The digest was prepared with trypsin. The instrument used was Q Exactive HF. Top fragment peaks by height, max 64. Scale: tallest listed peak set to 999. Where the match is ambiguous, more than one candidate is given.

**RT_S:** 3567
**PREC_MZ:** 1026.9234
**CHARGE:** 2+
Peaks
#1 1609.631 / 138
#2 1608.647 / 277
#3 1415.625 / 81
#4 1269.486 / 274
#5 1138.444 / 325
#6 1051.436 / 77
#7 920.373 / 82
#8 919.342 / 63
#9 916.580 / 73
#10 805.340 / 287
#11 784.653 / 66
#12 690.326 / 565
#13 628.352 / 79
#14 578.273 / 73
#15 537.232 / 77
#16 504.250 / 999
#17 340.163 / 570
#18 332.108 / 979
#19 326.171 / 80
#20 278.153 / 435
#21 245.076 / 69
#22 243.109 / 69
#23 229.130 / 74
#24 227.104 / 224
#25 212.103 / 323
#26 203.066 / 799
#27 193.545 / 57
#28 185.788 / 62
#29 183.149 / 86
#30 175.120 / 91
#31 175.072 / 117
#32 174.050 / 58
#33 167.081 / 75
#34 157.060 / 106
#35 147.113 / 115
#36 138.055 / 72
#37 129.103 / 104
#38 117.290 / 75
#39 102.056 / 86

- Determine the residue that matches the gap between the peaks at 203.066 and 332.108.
  Gap 129.042: glutamate (E), residue mass 129.043.

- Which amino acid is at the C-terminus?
  Lysine, K.

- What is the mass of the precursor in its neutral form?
  The calculation (m/z − 1.00728) × 2 returns 2051.832 Da.

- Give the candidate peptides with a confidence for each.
  SDELPNQMSMDDWPEMK
Estimated confidence: 99%

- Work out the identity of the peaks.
  102.06  immonium E
129.10  y1-H2O
147.11  y1
175.07  a2
203.07  b2
212.10  int PN
227.10  int PE
243.11  int NQ
245.08  int DE
278.15  y2
332.11  b3
340.16  int PNQ
504.25  y4
690.33  y5
805.34  y6
920.37  y7
1051.44  y8
1138.44  y9
1269.49  y10
1608.65  y13

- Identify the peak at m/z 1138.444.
  m/z 1138.444 is identified as y9, representing the last 9 residues (SMDDWPEMK), charge 1+.

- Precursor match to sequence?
  Calculated m/z 1026.9210 implies an error of +2.3 ppm.

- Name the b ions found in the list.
  b2 and b3.

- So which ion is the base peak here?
  Ion y4 is the peak at m/z 504.250: the last 4 residues (PEMK), charge 1+.